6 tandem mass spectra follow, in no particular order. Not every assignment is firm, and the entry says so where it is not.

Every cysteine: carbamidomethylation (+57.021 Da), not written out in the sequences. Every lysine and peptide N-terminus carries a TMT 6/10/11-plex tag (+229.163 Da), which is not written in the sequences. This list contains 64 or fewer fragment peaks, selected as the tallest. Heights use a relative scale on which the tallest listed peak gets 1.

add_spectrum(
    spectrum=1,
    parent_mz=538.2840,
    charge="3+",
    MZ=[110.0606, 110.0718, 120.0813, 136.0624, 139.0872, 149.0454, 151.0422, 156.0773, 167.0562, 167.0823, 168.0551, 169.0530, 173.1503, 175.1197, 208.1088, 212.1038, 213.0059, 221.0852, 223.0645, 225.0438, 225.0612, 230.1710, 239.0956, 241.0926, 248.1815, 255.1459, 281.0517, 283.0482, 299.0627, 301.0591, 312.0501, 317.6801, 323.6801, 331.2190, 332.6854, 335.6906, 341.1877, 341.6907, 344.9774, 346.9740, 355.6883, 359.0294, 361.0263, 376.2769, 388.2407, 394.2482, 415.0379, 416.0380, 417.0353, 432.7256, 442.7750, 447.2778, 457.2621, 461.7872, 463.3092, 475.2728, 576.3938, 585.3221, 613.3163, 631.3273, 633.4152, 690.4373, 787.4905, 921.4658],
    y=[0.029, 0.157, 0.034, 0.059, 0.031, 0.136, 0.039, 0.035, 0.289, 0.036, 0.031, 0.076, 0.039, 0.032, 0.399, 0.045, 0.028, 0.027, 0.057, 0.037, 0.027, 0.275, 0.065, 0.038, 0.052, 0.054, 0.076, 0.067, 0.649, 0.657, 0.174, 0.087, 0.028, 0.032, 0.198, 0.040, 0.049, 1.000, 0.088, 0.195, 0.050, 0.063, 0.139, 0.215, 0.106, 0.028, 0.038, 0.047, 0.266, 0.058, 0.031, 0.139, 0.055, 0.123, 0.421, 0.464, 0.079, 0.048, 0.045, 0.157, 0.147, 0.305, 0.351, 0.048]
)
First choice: TGSSS(ph)PPGGLSK - fairly confident, 90%; TGSS(ph)SPPGGLSK - doubtful, 10%
Mods: phosphorylation on S5
Mass error: +1.7 ppm
Share of listed intensity explained: 32%
Taxon: Mus musculus
Order not shown by the fragments: S4-S5
Marked peaks for the first candidate: 376.2769 y1+ +K; 463.3092 y2+ +S; 576.3938 y3+ +L; 633.4152 y4+ +G; 690.4373 y5+ +G; 787.4905 y6+ +P; 394.2482 y6++; 442.7750 y7++ +P; 331.2190 b1+ +T; 388.2407 b2+ +G; 475.2728 b3+ +S; 457.2621 b3-H2O+; 631.3273 b5-H3PO4+; 447.2778 a3+; 212.1038 internal-PGG; 230.1710 tag ion

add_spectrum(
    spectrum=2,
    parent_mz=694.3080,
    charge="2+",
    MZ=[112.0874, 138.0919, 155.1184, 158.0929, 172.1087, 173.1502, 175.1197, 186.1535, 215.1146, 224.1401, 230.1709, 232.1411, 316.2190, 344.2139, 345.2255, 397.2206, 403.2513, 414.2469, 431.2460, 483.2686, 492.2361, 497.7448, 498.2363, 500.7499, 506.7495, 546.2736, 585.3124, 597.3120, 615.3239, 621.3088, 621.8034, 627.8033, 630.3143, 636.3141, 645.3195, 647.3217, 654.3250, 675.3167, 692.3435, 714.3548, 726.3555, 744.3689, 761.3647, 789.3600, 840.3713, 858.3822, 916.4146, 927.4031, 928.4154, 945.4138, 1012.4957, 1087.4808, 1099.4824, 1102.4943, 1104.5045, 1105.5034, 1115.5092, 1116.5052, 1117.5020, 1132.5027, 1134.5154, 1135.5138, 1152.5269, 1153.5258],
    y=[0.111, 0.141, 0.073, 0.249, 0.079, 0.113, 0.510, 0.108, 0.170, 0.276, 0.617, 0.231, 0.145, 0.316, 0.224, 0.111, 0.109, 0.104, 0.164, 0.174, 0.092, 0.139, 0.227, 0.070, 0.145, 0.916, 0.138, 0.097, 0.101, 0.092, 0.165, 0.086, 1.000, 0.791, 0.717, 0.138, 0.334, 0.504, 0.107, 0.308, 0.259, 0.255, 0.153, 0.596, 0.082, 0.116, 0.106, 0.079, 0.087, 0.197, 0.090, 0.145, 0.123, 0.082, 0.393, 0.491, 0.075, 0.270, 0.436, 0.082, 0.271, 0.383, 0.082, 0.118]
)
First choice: NSDENSS(ph)IGR - fairly confident, 90%; NSDENS(ph)SIGR - doubtful, 10%
Mods: phosphorylation on S7
Mass error: +2.5 ppm
Share of listed intensity explained: 44%
Taxon: Mus musculus
Order not shown by the fragments: S6-S7
Marked peaks for the first candidate: 175.1197 y1+ +R; 232.1411 y2+ +G; 345.2255 y3+ +I; 344.2139 b1+ +N; 431.2460 b2+ +S; 546.2736 b3+ +D; 675.3167 b4+ +E; 789.3600 b5+ +N; 158.0929 y1-NH3+; 215.1146 y2-NH3+; 414.2469 y4-H3PO4+; 615.3239 y6-H3PO4+; 744.3689 y7-H3PO4+; 858.3822 b6-H2O+; 945.4138 b7-H3PO4+; 316.2190 a1+; 403.2513 a2+; 647.3217 a4+; 761.3647 a5+; 645.3195 precursor-H3PO4++; 112.0874 R-NH3 immonium; 230.1709 tag ion

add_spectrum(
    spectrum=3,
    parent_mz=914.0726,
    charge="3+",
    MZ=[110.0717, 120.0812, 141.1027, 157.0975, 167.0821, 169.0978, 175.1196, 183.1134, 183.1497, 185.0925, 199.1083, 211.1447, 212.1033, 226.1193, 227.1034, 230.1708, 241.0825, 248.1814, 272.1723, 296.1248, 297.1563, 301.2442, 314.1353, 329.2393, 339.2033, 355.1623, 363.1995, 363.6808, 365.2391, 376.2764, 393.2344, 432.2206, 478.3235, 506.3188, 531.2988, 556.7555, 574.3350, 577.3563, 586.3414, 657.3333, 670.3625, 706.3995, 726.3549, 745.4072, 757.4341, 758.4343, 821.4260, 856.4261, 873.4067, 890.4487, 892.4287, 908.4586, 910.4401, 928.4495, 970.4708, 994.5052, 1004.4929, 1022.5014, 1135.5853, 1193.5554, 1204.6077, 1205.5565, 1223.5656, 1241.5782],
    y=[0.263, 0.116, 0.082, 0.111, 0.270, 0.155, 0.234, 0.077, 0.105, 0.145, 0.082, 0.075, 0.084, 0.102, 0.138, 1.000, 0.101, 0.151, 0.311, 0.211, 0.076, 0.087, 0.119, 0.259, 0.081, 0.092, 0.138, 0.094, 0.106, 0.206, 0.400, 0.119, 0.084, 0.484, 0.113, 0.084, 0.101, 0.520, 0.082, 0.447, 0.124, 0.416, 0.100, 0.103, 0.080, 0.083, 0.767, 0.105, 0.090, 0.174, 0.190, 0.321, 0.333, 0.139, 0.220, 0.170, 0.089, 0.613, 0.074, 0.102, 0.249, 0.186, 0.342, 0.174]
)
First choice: YLAEDSNIS(ph)VPSEPSSPQS(ph)STR - leaning, 80%; another sequence or form - doubtful, 20%
Marked peaks: 175.1196 y1+ +R; 363.1995 y3+ +ST; 393.2344 b1+ +Y; 506.3188 b2+ +L; 577.3563 b3+ +A; 706.3995 b4+ +E; 821.4260 b5+ +D; 908.4586 b6+ +S; 1022.5014 b7+ +N; 1135.5853 b8+ +I; 432.2206 y4-H3PO4+; 657.3333 y6-H3PO4+; 928.4495 y9-H3PO4+; 1241.5782 y12-H3PO4+; 890.4487 b6-H2O+; 1004.4929 b7-H2O+; 1204.6077 b9-H3PO4+; 365.2391 a1+; 478.3235 a2+; 994.5052 a7+; 157.0975 internal-PS-CO; 167.0821 internal-PS-H2O; 185.0925 internal-PS; 199.1083 internal-EP-CO; 226.1193 internal-PQ; 227.1034 internal-EP; 296.1248 internal-PSE-H2O; 314.1353 internal-PSE; 230.1708 tag ion

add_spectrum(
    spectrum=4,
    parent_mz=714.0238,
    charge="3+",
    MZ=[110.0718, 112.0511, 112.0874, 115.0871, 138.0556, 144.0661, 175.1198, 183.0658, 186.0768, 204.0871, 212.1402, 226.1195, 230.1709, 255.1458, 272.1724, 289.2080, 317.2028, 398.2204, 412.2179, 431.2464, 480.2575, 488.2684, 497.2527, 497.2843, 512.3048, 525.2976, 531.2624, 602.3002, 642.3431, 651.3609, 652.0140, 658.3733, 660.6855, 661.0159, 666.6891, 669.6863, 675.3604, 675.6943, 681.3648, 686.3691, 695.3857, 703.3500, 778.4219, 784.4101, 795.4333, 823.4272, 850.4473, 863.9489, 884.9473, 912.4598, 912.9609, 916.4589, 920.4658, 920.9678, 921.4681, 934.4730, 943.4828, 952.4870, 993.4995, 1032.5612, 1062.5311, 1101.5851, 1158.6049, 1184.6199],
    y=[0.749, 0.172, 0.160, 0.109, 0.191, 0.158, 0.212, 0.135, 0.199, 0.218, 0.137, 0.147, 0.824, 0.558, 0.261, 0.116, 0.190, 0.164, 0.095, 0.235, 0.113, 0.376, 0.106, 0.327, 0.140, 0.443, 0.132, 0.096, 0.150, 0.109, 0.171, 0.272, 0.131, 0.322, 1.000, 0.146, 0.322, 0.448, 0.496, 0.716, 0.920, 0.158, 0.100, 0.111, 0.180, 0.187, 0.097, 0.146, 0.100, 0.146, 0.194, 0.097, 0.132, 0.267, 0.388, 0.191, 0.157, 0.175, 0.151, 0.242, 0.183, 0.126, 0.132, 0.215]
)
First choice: SNGPTHTS(ph)PTRPTPQPR - fairly confident, 90%; SNGPTHT(ph)SPTRPTPQPR - doubtful, 10%
Mods: phosphorylation on S8
Mass error: +3.3 ppm
Share of listed intensity explained: 51%
Taxon: Mus musculus
Order not shown by the fragments: P4-T5, T7-S8, P9-R11, P12-T13, P14-Q15
Marked peaks for the first candidate: 175.1198 y1+ +R; 272.1724 y2+ +P; 497.2843 y4+ +PQ; 695.3857 y6+ +PT; 525.2976 y9++ +PTR; 317.2028 b1+ +S; 431.2464 b2+ +N; 488.2684 b3+ +G; 686.3691 b5+ +PT; 823.4272 b6+ +H; 412.2179 b6++; 255.1458 y2-NH3+; 480.2575 y4-NH3+; 1032.5612 y9-NH3+; 993.4995 b8-H3PO4+; 497.2527 b8-H3PO4++; 289.2080 a1+; 658.3733 a5+; 795.4333 a6+; 681.3648 precursor-H3PO4+++; 226.1195 internal-PQ; 110.0718 H immonium; 112.0874 R-NH3 immonium; 230.1709 tag ion

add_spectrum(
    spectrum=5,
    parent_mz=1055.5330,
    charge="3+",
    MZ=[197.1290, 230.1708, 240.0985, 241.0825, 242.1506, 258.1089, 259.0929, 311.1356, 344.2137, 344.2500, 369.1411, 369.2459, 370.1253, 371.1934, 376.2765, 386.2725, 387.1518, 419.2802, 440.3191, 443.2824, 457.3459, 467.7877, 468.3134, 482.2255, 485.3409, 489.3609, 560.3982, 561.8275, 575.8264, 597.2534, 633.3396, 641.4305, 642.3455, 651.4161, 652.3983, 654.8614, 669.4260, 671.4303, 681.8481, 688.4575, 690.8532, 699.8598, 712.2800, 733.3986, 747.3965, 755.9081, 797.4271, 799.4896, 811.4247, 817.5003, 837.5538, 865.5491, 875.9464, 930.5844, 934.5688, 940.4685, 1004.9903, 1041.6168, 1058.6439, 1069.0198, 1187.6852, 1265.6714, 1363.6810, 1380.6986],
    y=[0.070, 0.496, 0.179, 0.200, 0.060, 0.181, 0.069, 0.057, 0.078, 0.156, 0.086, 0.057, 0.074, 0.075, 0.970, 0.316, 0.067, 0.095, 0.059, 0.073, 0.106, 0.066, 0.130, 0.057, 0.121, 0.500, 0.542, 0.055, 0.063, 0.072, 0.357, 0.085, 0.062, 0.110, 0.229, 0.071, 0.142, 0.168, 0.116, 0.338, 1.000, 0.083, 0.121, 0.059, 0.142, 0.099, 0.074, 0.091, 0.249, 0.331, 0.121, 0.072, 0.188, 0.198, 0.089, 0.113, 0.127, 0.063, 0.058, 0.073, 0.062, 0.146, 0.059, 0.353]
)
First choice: RVPSPVS(ph)SEDDLQEEEQLEQAIK - fairly confident, 90%; RVPSPVSS(ph)EDDLQEEEQLEQAIK - doubtful, 5%
Mods: phosphorylation on S7
Mass error: +2.5 ppm
Share of listed intensity explained: 85%
Taxon: Mus musculus
Order not shown by the fragments: P3-S4, P5-V6, S7-E15
Marked peaks for the first candidate: 376.2765 y1+ +K; 489.3609 y2+ +I; 560.3982 y3+ +A; 688.4575 y4+ +Q; 817.5003 y5+ +E; 930.5844 y6+ +L; 1058.6439 y7+ +Q; 1187.6852 y8+ +E; 386.2725 b1+ +R; 485.3409 b2+ +V; 669.4260 b4+ +PS; 865.5491 b6+ +PV; 671.4303 y4-NH3+; 799.4896 y5-H2O+; 1041.6168 y7-NH3+; 468.3134 b2-NH3+; 651.4161 b4-H2O+; 652.3983 b4-NH3+; 934.5688 b7-H3PO4+; 467.7877 b7-H3PO4++; 575.8264 b9-H3PO4++; 1265.6714 b10-H3PO4+; 633.3396 b10-H3PO4++; 1380.6986 b11-H3PO4+; 690.8532 b11-H3PO4++; 747.3965 b12-H3PO4++; 811.4247 b13-H3PO4++; 875.9464 b14-H3PO4++; 940.4685 b15-H3PO4++; 1004.9903 b16-H3PO4++; 1069.0198 b17-H3PO4++; 457.3459 a2+; 641.4305 a4+; 837.5538 a6+; 197.1290 internal-VP; 240.0985 internal-QE-H2O; 241.0825 internal-EE-H2O; 242.1506 internal-LQ; 258.1089 internal-QE; 259.0929 internal-EE; 369.1411 internal-QEE-H2O; 371.1934 internal-LQE; 387.1518 internal-QEE; 230.1708 tag ion

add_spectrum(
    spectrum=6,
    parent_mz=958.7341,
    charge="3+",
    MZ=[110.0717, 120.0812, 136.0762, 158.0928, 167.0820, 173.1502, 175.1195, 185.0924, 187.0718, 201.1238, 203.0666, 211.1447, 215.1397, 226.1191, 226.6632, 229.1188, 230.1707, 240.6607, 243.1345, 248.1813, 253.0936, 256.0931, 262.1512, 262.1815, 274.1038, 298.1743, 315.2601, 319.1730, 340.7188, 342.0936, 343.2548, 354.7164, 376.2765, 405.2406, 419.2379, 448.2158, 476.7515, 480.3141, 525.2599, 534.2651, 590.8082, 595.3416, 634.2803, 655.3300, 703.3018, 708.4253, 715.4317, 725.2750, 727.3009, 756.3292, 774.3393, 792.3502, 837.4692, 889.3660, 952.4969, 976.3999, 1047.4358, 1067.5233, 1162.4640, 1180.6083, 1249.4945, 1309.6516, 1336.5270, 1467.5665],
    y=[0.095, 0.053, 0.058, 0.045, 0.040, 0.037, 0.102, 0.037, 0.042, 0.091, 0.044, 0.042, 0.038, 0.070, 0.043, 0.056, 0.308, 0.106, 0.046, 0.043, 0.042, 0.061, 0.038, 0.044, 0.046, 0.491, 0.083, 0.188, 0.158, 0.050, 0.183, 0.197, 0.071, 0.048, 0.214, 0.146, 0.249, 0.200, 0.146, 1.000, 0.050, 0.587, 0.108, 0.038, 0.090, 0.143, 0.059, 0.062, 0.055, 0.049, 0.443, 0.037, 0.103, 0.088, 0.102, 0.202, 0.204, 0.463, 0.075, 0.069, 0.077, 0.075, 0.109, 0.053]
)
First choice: IHDLEDDLEMSSDASDAS(ph)GEEGSR - confident, 99%
Mods: phosphorylation on S18
Mass error: +1.9 ppm
Share of listed intensity explained: 87%
Taxon: Mus musculus
Order not shown by the fragments: M10-S18, G19-E20
Marked peaks: 175.1195 y1+ +R; 262.1512 y2+ +S; 319.1730 y3+ +G; 448.2158 y4+ +E; 634.2803 y6+ +GE; 343.2548 b1+ +I; 480.3141 b2+ +H; 240.6607 b2++; 595.3416 b3+ +D; 298.1743 b3++; 708.4253 b4+ +L; 354.7164 b4++; 837.4692 b5+ +E; 419.2379 b5++; 952.4969 b6+ +D; 476.7515 b6++; 1067.5233 b7+ +D; 534.2651 b7++; 1180.6083 b8+ +L; 590.8082 b8++; 1309.6516 b9+ +E; 655.3300 b9++; 158.0928 y1-NH3+; 703.3018 y7-H3PO4+; 774.3393 y8-H3PO4+; 889.3660 y9-H3PO4+; 976.3999 y10-H3PO4+; 1047.4358 y11-H3PO4+; 1162.4640 y12-H3PO4+; 1249.4945 y13-H3PO4+; 1336.5270 y14-H3PO4+; 1467.5665 y15-H3PO4+; 525.2599 b7-H2O++; 315.2601 a1+; 187.0718 internal-DA; 201.1238 internal-DL-CO; 203.0666 internal-SD; 215.1397 internal-LE-CO; 229.1188 internal-DL; 243.1345 internal-LE; 253.0936 internal-HD; 256.0931 internal-SDA-H2O; 274.1038 internal-SDA; 110.0717 H immonium; 230.1707 tag ion

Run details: Derived from Mus musculus.